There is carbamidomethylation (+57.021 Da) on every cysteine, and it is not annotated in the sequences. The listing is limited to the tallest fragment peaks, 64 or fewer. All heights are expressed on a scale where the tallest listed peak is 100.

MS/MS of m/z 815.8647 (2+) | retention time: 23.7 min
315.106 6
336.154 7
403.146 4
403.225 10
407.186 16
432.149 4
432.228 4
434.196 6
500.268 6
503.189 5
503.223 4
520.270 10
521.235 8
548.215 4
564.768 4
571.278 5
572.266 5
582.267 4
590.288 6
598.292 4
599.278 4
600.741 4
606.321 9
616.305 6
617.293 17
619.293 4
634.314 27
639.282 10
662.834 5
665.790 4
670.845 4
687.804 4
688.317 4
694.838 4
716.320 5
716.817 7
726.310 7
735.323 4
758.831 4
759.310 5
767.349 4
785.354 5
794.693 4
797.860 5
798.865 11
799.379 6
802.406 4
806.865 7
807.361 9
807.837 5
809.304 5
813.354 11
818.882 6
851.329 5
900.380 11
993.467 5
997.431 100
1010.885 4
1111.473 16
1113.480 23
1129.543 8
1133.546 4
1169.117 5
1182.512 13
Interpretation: ISTFANPSSSGQCFK (0.90)
Modifications: only the fixed ones | Elemental formula: C70H107N19O24S | Calculated mass: 1629.7457 Da | Intensity explained: 52% | Bond coverage: 8 of 14 | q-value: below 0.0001 | Neutral mass: 1629.715 Da | Order taken from the database: I1-F4, Q12-K15
Peak assignments: internal STF 336.154; y_7^2 407.186; b_5 520.270; y_4 582.267; a_6 606.321; b_6-H2O 616.305; b_6-NH3 617.293; b_6 634.314; y_5 639.282; y_6 726.310; prec-H2O^2 806.865; prec-NH3^2 807.361; y_7 813.354; y_8 900.380; y_9 997.431; y_10 1111.473; y_11 1182.512

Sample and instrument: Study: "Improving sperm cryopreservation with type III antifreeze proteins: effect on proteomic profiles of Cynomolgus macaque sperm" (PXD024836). Experimental condition: organism: Macaca fascicularis; material: sperm. The peptides result from digestion with trypsin. MS instrument: timsTOF Pro.